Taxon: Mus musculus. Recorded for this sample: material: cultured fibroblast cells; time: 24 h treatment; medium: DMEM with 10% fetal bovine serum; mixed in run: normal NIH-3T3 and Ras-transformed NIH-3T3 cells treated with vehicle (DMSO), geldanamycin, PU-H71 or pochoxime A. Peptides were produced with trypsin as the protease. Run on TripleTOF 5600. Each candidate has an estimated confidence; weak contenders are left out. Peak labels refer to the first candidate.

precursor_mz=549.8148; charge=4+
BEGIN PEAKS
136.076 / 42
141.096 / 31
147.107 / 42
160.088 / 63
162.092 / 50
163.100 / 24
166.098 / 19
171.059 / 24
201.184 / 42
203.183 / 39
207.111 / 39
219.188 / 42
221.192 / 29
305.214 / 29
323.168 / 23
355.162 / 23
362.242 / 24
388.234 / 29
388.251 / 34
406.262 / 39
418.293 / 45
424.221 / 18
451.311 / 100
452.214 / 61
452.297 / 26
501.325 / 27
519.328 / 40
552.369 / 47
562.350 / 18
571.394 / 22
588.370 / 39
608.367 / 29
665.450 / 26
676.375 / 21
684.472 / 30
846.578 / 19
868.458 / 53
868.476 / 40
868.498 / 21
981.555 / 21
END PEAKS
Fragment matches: 451.311 y1 +K[iTRAQ8plex], 552.369 y2 +T, 665.450 y3 +L, 608.367 y8++, 406.262 b1 +[iTRAQ8plex]-T, 868.476 b5, 981.555 b6 +I, 501.325 b2-H2O, 588.370 b3-H2O, 355.162 int. PQE, 452.214 int. PPQE, 305.214 tag ion
Possible identities: {"[iTRAQ8plex]-TISFDIPPQEVLTK[iTRAQ8plex]": "90%"}
Chemical formula: C87[13C]14H166N22[15N]2O29; Calculated mass: 2195.2663 Da; Mass error: -16.5 ppm; Explained intensity: 35%; Bonds covered: 6 of 13; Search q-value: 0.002; Observed mass: 2195.230 Da; Order not fixed by the main ion series: I2-D5, P7-V11